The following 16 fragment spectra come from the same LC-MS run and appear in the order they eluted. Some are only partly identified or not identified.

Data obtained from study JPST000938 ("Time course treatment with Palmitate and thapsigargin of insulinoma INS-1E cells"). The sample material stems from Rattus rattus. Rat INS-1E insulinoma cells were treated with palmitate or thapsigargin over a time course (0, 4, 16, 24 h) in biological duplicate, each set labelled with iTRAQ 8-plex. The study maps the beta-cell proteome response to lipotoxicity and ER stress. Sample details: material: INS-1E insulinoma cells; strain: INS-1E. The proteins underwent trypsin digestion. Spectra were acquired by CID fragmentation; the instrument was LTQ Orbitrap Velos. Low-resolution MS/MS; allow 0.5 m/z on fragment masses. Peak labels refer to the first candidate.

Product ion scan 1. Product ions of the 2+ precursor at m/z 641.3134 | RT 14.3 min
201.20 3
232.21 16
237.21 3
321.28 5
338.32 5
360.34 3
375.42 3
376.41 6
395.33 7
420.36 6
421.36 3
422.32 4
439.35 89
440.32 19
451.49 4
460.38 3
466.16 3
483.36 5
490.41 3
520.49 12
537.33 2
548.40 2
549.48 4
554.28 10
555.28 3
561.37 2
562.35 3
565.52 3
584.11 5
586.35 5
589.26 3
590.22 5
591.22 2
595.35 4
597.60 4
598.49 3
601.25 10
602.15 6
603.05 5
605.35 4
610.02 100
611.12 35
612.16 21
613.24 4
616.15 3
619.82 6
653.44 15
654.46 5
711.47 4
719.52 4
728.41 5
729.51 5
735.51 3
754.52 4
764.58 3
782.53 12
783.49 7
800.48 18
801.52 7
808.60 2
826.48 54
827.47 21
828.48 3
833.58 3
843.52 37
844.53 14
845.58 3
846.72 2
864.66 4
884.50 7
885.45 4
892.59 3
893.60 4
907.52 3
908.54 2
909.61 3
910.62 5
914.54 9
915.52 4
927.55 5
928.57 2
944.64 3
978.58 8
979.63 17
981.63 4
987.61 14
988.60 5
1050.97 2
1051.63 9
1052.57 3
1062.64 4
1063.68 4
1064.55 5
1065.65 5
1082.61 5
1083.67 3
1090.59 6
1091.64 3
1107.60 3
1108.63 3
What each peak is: no assignments
Suggested sequence: no confident match

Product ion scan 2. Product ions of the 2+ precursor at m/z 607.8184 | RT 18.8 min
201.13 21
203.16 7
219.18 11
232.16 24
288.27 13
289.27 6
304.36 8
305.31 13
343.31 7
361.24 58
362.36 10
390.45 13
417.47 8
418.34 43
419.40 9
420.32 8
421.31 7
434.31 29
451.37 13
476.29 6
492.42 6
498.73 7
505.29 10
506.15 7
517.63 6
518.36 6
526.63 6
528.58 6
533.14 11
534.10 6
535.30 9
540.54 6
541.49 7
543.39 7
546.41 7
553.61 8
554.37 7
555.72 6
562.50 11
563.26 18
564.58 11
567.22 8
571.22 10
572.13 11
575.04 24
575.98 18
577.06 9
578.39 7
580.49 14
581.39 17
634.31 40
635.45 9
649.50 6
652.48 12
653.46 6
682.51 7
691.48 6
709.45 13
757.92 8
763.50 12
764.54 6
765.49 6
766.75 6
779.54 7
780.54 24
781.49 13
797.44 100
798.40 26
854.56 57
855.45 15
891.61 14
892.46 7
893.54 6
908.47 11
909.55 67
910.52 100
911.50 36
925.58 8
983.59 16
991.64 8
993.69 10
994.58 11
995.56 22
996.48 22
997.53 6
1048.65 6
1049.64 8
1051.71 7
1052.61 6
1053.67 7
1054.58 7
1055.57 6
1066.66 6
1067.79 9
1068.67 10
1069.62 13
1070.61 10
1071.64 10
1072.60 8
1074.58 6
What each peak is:
* 232.16 = y2
* 361.24 = y3
* 362.36 = y3+i
* 390.45 = a1 or y7-H2O(2+)
* 418.34 = b1
* 419.40 = b1+i
* 476.29 = y4
* 563.26 = y5
* 581.39 = b2
* 634.31 = y6
* 635.45 = y6+i
* 652.48 = b3
* 653.46 = b3+i
* 797.44 = y7
* 798.40 = y7+i
* 854.56 = b5
* 855.45 = b5+i
* 983.59 = b6
Suggested sequence: (itraq8)-IYASDEGR (0.90)
Modified residues: an iTRAQ 8-plex tag on the N-terminus | Explained intensity: 33% | Backbone bonds with an ion: 6 of 7 | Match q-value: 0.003

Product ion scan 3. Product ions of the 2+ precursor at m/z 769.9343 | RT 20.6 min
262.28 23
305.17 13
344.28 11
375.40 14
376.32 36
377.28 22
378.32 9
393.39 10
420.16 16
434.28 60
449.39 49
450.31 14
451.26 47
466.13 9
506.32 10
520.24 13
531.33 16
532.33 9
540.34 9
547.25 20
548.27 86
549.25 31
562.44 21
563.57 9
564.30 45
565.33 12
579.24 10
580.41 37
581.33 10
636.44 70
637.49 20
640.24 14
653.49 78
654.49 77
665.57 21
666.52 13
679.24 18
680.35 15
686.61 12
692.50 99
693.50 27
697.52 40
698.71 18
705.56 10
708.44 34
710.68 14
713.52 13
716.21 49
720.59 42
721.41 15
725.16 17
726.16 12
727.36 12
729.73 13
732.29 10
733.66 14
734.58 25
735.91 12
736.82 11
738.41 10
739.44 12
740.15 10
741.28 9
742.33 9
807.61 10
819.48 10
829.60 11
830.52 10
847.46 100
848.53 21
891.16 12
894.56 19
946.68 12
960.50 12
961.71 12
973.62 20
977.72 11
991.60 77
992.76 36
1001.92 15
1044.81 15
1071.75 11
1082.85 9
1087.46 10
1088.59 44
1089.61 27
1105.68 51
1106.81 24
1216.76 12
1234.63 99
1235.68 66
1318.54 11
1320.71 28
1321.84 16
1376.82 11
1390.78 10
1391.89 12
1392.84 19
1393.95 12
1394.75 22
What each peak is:
* 434.28 = b1
* 451.26 = y1
* 520.24 = a2
* 531.33 = b2-NH3
* 548.27 = b2
* 549.25 = b2+i
* 692.50 = y3
* 693.50 = y3+i
* 807.61 = y4
* 847.46 = b5
* 848.53 = b5+i
* 894.56 = y5
* 960.50 = b6
* 973.62 = y6-H2O
* 991.60 = y6
* 992.76 = y6+i
* 1088.59 = b7
* 1089.61 = b7+i
* 1105.68 = y7
* 1106.81 = y7+i
Suggested sequence: (itraq8)-ENPSDLQK(itraq8) (0.98)
Modified residues: an iTRAQ 8-plex tag on the N-terminus and an iTRAQ 8-plex tag on K8 | Explained intensity: 34% | Backbone bonds with an ion: 7 of 7 | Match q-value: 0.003

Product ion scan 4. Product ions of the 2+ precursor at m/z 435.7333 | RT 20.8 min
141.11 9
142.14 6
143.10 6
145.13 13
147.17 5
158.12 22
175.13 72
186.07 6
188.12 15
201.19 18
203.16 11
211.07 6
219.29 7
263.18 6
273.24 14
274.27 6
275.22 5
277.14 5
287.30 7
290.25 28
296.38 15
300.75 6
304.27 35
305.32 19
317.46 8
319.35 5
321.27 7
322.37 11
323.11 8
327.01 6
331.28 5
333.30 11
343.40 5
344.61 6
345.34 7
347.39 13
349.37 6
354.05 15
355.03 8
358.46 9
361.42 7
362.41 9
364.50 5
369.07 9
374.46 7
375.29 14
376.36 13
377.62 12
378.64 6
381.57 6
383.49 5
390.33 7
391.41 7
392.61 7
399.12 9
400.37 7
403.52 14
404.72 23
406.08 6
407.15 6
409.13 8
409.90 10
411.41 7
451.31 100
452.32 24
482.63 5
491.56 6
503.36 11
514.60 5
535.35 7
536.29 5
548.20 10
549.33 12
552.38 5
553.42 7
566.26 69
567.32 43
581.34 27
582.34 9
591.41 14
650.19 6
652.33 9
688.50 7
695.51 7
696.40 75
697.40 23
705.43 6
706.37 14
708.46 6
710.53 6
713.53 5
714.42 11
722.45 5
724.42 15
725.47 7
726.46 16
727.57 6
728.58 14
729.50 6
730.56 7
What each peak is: no assignments
Suggested sequence: not identified

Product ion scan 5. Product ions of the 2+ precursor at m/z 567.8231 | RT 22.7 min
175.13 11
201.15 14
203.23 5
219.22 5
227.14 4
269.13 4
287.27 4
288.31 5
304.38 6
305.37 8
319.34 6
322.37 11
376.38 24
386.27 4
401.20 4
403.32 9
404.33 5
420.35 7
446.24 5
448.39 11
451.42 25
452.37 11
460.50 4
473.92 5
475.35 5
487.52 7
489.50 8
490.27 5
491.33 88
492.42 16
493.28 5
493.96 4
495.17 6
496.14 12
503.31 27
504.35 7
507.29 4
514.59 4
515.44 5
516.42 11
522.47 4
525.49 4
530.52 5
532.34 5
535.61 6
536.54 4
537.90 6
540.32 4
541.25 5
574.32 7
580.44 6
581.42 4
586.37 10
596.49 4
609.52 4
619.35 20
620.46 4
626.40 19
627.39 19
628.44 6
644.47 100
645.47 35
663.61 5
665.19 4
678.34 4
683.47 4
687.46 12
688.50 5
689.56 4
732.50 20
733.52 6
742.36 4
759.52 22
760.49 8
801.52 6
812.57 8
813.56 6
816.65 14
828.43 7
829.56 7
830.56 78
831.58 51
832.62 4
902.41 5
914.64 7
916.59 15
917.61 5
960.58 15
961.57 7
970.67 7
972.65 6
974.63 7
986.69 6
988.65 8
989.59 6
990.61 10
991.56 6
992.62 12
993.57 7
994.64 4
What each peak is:
* 175.13 = y1
* 304.38 = y2
* 376.38 = b1
* 386.27 = y3-NH3
* 403.32 = y3
* 491.33 = b2
* 492.42 = b2+i
* 516.42 = y4
* 619.35 = b3
* 620.46 = b3+i
* 626.40 = y5-H2O
* 627.39 = y5-NH3
* 628.44 = y5-NH3+i
* 644.47 = y5
* 645.47 = y5+i
* 732.50 = b4
* 733.52 = b4+i
* 759.52 = y6
* 760.49 = y6+i
* 960.58 = b6
* 961.57 = b6+i
Suggested sequence: (itraq8)-ADQLVER (0.85)
Modified residues: an iTRAQ 8-plex tag on the N-terminus | Explained intensity: 41% | Backbone bonds with an ion: 6 of 6 | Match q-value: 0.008

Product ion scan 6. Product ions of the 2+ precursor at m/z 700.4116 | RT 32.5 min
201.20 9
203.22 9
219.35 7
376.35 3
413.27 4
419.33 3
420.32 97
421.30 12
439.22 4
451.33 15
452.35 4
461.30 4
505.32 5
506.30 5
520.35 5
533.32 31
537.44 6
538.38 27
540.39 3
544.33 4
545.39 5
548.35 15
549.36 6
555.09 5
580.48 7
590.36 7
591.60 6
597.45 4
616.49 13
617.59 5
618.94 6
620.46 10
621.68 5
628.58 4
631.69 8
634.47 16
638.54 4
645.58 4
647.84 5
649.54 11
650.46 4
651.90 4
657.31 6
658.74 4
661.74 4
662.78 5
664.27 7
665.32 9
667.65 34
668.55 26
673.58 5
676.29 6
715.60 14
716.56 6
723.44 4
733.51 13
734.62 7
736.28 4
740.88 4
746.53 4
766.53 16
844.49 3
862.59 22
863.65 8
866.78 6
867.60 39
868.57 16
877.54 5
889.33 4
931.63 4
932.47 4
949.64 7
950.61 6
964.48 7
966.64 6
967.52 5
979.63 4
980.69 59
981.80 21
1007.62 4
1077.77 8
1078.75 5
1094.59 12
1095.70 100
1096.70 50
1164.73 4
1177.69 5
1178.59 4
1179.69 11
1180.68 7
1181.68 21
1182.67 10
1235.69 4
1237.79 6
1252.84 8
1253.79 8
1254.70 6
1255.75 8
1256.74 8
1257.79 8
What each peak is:
* 420.32 = b1
* 421.30 = b1+i
* 451.33 = y1
* 452.35 = y1+i
* 505.32 = a2
* 533.32 = b2
* 538.38 = y2
* 616.49 = b3-H2O
* 617.59 = b3-H2O+i
* 634.47 = b3
* 649.54 = y3-H2O
* 667.65 = y3
* 715.60 = b4-H2O
* 716.56 = b4-H2O+i
* 733.51 = b4
* 734.62 = b4+i
* 766.53 = y4
* 844.49 = b5-H2O
* 862.59 = b5
* 863.65 = b5+i
* 867.60 = y5
* 868.57 = y5+i
* 931.63 = b6-H2O
* 949.64 = b6
* 980.69 = y6
* 981.80 = y6+i
Suggested sequence: (itraq8)-DITVESK(itraq8) (0.95)
Modified residues: an iTRAQ 8-plex tag on the N-terminus and an iTRAQ 8-plex tag on K7 | Explained intensity: 46% | Backbone bonds with an ion: 6 of 6 | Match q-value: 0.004

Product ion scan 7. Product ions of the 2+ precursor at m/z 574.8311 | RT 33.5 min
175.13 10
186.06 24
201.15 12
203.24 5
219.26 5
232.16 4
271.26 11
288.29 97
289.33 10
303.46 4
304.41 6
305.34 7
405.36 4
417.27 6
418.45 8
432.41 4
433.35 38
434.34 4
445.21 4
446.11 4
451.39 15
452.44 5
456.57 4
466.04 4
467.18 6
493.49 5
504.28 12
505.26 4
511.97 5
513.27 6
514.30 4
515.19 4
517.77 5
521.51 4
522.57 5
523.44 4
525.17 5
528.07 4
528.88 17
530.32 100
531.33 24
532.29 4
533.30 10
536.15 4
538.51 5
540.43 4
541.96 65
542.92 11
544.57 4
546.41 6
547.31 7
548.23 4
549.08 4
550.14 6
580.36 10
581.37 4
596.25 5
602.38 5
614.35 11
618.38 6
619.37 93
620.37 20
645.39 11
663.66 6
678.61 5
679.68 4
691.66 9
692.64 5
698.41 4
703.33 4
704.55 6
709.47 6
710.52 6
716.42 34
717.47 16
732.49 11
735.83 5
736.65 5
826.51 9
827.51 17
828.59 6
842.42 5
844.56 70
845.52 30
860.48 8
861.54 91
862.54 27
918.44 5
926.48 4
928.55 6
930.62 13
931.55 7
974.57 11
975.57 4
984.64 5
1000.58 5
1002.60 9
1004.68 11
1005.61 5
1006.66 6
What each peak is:
* 175.13 = y1
* 271.26 = y2-NH3
* 288.29 = y2
* 405.36 = a1
* 417.27 = y3
* 433.35 = b1
* 434.34 = b1+i
* 504.28 = b2
* 505.26 = b2+i
* 530.32 = y4
* 531.33 = y4+i
* 602.38 = b3-NH3
* 619.37 = b3
* 620.37 = b3+i
* 645.39 = y5
* 698.41 = y6-H2O
* 716.42 = y6
* 717.47 = y6+i
* 732.49 = b4
* 861.54 = b5
* 862.54 = b5+i
* 974.57 = b6
* 975.57 = b6+i
Suggested sequence: (itraq8)-QADIEIR (0.80)

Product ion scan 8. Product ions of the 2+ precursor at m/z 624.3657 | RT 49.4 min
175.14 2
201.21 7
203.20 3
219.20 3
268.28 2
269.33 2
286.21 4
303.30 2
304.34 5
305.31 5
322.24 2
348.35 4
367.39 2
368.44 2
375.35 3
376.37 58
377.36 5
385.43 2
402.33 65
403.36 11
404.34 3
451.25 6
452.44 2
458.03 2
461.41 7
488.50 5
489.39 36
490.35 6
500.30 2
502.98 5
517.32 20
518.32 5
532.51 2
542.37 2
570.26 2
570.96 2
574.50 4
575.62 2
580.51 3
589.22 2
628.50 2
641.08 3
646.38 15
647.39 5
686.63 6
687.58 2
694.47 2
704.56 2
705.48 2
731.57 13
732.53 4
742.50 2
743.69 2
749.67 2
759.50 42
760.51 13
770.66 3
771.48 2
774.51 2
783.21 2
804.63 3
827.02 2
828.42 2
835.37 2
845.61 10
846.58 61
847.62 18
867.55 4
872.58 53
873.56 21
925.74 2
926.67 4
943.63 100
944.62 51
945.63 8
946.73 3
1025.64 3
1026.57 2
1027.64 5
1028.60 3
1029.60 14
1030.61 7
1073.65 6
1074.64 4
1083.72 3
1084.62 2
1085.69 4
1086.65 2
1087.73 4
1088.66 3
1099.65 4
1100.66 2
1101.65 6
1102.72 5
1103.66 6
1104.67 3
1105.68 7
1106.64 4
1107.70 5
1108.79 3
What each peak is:
* 175.14 = y1
* 286.21 = y2-NH3
* 303.30 = y2
* 348.35 = a1
* 376.37 = b1
* 377.36 = b1+i
* 402.33 = y3
* 403.36 = y3+i
* 461.41 = a2
* 489.39 = b2
* 490.35 = b2+i
* 517.32 = y4
* 518.32 = y4+i
* 574.50 = a3
* 646.38 = y5
* 647.39 = y5+i
* 731.57 = b4
* 732.53 = b4+i
* 742.50 = y6-NH3
* 759.50 = y6
* 760.51 = y6+i
* 846.58 = b5
* 847.62 = b5+i
* 872.58 = y7
* 873.56 = y7+i
* 1073.65 = b7
* 1074.64 = b7+i
Suggested sequence: (itraq8)-AIIEDVQR (0.95)
Modified residues: an iTRAQ 8-plex tag on the N-terminus | Explained intensity: 55% | Backbone bonds with an ion: 7 of 7 | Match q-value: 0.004

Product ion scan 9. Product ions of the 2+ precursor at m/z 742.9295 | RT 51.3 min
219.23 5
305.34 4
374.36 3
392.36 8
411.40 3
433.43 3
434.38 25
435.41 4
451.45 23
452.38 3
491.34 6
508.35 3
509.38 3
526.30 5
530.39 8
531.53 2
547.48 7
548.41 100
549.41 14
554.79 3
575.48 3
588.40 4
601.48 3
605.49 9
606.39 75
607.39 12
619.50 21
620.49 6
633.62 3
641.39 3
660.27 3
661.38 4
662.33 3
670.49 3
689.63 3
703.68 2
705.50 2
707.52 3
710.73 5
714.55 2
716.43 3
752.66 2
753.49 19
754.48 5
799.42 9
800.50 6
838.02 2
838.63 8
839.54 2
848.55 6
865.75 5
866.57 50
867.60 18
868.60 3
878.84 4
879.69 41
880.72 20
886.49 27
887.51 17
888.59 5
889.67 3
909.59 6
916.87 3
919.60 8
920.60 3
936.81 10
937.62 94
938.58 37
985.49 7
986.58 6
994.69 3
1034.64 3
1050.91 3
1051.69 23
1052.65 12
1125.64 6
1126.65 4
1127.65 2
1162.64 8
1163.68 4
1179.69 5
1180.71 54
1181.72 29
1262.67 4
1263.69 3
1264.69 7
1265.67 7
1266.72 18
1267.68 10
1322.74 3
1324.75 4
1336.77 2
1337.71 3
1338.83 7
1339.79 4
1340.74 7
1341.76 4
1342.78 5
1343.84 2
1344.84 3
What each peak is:
* 433.43 = y1-H2O
* 434.38 = b1
* 435.41 = b1+i
* 451.45 = y1
* 452.38 = y1+i
* 491.34 = b2
* 548.41 = y2
* 549.41 = y2+i
* 588.40 = b3-H2O
* 601.48 = y3-H2O
* 606.39 = b3
* 607.39 = b3+i
* 619.50 = y3
* 620.49 = y3+i
* 714.55 = y4-H2O
* 753.49 = b4
* 754.48 = b4+i
* 848.55 = b5-H2O
* 866.57 = b5
* 867.60 = b5+i
* 879.69 = y5
* 880.72 = y5+i
* 909.59 = a6
* 919.60 = b6-H2O
* 920.60 = b6-H2O+i
* 937.62 = b6
* 938.58 = b6+i
* 994.69 = y6
* 1051.69 = y7
* 1052.65 = y7+i
Suggested sequence: (itraq8)-EGDFLAPK(itraq8) (0.99)
Modified residues: an iTRAQ 8-plex tag on the N-terminus and an iTRAQ 8-plex tag on K8 | Explained intensity: 60% | Backbone bonds with an ion: 7 of 7 | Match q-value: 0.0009

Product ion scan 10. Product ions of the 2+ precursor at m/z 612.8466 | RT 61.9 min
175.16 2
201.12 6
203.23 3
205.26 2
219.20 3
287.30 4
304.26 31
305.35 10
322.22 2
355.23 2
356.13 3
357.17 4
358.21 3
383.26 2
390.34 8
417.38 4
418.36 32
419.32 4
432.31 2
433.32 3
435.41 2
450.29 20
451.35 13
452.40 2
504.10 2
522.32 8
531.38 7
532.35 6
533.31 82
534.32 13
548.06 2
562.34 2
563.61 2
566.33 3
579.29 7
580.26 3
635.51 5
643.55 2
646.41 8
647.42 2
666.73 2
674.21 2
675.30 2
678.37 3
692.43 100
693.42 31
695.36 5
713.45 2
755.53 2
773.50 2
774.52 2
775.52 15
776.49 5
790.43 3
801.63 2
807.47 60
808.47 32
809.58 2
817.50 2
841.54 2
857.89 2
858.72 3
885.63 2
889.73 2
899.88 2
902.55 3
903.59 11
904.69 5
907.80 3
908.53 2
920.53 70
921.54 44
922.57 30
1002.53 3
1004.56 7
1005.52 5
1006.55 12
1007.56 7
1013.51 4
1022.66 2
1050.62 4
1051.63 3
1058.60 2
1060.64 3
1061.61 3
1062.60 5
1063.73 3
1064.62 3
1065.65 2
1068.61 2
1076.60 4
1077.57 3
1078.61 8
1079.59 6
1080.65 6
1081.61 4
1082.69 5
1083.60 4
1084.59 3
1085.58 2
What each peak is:
* 175.16 = y1
* 304.26 = y2-H2O
* 322.22 = y2
* 390.34 = a1
* 418.36 = b1
* 419.32 = b1+i
* 432.31 = y3-H2O
* 433.32 = y3-NH3
* 450.29 = y3
* 533.31 = b2
* 534.32 = b2+i
* 579.29 = y4
* 580.26 = y4+i
* 646.41 = b3
* 647.42 = b3+i
* 692.43 = y5
* 693.42 = y5+i
* 775.52 = b4
* 776.49 = b4+i
* 790.43 = y6-NH3
* 807.47 = y6
* 808.47 = y6+i
* 903.59 = b5
* 904.69 = b5+i
* 1050.62 = b6
* 1051.63 = b6+i
Suggested sequence: (itraq8)-IDLEQFR (0.45); or (itraq8)-IDIEQFR (0.45)
I/L variants: identical fragment masses.

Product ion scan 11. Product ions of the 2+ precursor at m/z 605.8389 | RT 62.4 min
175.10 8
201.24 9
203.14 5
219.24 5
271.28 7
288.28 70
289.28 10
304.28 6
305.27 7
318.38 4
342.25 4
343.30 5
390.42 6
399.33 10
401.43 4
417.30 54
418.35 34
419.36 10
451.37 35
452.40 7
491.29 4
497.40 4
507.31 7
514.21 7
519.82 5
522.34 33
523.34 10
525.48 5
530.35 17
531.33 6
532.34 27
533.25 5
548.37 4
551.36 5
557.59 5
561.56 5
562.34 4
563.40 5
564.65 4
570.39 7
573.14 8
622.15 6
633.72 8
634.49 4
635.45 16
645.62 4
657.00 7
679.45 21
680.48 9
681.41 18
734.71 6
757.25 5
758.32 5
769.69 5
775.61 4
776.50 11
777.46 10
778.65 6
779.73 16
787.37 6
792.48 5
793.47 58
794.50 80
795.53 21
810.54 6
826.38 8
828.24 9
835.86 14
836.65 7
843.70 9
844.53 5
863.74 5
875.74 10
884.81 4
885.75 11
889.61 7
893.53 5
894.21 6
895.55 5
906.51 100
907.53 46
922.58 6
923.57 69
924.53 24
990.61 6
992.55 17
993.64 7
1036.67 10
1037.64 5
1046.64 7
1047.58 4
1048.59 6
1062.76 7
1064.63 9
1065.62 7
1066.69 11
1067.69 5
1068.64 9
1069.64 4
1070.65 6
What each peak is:
* 175.10 = y1
* 271.28 = y2-NH3
* 288.28 = y2
* 390.42 = a1
* 399.33 = y3-H2O
* 417.30 = y3
* 532.34 = y4 or b2
* 679.45 = y5 or b3
* 776.50 = b4-H2O
* 793.47 = y6
* 794.50 = b4
* 795.53 = b4+i
* 895.55 = a5
* 906.51 = b5-NH3
* 907.53 = b5-NH3+i
* 923.57 = b5
* 924.53 = b5+i
* 1036.67 = b6
* 1037.64 = b6+i
Suggested sequence: (itraq8)-LNFDELR (0.65)

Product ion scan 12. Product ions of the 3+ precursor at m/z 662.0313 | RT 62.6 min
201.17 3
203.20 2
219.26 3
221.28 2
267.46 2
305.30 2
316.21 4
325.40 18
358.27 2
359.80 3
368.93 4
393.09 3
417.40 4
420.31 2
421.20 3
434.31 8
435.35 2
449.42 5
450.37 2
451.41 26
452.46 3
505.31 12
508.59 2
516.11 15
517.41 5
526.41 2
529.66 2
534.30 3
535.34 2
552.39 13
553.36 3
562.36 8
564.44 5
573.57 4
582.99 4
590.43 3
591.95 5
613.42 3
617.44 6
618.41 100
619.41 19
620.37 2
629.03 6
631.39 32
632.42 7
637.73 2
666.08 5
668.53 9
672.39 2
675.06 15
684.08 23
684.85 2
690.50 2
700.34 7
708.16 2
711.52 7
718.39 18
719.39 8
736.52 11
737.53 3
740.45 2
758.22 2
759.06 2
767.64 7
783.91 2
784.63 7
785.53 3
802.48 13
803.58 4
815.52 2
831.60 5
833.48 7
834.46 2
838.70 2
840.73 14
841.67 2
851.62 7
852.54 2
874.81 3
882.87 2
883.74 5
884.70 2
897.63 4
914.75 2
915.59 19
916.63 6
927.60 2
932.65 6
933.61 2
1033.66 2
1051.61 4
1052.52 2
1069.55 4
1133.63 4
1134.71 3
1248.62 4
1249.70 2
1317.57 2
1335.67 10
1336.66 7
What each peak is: no assignments
Suggested sequence: not identified

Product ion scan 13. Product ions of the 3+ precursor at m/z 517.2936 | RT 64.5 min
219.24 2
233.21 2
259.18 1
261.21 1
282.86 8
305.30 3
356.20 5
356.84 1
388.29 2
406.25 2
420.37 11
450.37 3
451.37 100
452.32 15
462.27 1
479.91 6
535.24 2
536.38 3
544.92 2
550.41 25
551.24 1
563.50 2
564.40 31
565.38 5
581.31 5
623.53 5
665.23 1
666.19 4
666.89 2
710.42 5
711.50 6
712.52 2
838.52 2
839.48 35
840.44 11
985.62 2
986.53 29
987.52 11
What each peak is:
* 282.86 = y2(2+)
* 420.37 = b4(2+)
* 451.37 = y1
* 564.40 = y2
* 565.38 = y2+i
* 581.31 = b2
* 710.42 = b3
* 711.50 = y3
* 712.52 = y3+i
* 839.48 = b4
* 840.44 = b4+i
* 986.53 = b5
* 987.52 = b5+i
Suggested sequence: (itraq8)-FEEEFIK(itraq8) (0.85); or (itraq8)-EFEEFLK(itraq8) (0.10)
Different peptides fit this precursor.
Modified residues: an iTRAQ 8-plex tag on the N-terminus and an iTRAQ 8-plex tag on K7 | Explained intensity: 73% | Backbone bonds with an ion: 5 of 6 | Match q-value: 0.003

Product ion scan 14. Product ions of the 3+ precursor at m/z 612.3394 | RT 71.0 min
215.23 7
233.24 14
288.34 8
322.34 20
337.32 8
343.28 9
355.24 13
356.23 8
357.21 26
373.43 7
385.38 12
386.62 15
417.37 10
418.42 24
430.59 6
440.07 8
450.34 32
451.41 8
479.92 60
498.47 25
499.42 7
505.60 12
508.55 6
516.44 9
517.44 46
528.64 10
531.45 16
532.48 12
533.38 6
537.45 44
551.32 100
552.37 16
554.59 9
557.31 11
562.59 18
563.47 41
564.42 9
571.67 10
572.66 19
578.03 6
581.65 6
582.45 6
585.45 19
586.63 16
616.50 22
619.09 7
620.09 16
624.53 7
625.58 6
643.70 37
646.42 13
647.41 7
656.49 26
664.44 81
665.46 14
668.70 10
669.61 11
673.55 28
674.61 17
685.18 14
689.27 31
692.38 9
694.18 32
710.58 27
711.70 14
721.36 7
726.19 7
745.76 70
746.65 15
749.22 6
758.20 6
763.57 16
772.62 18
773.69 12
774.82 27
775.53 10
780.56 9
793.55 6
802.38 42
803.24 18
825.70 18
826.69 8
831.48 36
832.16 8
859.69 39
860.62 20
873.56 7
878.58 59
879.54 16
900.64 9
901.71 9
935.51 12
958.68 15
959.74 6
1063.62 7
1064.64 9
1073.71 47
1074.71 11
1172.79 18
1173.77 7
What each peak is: no assignments
Suggested sequence: no peptide assigned

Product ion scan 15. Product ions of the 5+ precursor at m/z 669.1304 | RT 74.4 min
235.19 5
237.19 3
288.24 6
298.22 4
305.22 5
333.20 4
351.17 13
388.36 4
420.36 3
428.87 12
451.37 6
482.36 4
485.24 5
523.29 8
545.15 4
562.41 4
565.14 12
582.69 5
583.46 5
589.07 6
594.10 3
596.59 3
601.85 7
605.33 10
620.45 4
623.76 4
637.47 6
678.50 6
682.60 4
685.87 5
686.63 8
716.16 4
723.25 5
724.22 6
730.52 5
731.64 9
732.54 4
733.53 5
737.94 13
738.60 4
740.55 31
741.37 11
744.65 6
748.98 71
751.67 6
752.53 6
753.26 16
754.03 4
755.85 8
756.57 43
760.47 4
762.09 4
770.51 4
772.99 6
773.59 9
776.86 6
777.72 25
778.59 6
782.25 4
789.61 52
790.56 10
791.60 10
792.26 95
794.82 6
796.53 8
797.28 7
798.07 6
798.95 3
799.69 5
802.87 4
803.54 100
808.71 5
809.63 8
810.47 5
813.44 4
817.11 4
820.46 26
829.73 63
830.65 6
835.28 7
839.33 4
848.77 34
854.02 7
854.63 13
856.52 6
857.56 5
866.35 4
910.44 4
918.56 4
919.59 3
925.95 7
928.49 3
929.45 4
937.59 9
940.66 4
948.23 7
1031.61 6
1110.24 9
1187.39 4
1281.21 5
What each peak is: no assignments
Suggested sequence: no reliable match

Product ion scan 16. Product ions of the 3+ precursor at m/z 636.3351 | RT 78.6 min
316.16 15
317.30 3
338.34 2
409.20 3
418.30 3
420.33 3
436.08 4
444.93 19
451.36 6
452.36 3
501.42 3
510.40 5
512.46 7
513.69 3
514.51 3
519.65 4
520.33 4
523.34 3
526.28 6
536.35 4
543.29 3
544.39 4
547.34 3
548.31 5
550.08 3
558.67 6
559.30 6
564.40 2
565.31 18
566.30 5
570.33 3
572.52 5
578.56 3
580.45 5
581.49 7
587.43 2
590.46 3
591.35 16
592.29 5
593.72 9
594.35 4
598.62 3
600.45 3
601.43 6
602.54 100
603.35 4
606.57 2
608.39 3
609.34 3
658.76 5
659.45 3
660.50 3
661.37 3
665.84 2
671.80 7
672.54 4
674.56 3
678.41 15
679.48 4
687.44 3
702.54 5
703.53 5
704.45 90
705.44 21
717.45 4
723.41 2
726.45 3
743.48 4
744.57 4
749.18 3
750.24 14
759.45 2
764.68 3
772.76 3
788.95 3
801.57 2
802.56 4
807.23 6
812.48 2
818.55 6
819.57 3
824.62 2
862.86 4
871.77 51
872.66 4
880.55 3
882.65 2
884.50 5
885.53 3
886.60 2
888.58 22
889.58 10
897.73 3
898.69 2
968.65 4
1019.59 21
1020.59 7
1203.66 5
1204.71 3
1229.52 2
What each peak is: no assignments
Suggested sequence: unassigned